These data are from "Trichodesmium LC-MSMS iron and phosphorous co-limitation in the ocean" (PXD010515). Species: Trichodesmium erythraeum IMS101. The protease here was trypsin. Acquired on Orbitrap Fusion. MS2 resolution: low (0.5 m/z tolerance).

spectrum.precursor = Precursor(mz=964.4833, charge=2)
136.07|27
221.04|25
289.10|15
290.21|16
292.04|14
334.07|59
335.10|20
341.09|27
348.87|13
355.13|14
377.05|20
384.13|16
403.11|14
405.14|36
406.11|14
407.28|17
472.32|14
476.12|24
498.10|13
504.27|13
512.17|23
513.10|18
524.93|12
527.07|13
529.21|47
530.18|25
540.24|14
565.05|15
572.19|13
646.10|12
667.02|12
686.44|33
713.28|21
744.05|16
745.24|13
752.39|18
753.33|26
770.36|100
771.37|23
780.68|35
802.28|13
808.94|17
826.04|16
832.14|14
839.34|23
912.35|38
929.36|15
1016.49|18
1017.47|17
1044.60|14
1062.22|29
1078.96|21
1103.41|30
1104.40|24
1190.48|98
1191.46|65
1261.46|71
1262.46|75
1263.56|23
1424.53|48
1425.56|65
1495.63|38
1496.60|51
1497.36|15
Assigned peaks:
mz,ion
472.32,y4
529.21,y5 +G
770.36,y7 +QI
1016.49,y9 +MD
1103.41,y10 +S
1190.48,y11 +S
1261.46,y12 +A
1424.53,y13 +Y
713.28,y13++
1495.63,y14 +A
221.04,b2 +YG
334.07,b3 +L
504.27,b5 +VA
912.35,b9
512.17,y5-NH3
752.39,y7-H2O
753.33,y7-NH3
405.14,a4
476.12,a5
771.37,y7 isotope
1104.40,y10 isotope
1191.46,y11 isotope
Peptide matches:
1. YGLVAYASSMDQIGPLSR - 99%
Modified residues: none
Molecular formula: C85H134N22O27S
Intensity explained: 49%
Bond coverage: 11 of 17
From protein: Glutamyl-tRNA(Gln) amidotransferase subunit A (gatA, Q113L8)
Observed mass: 1926.952 Da
Residues the ladder does not order: Y1-G2, M10-D11, Q12-I13, P15-R18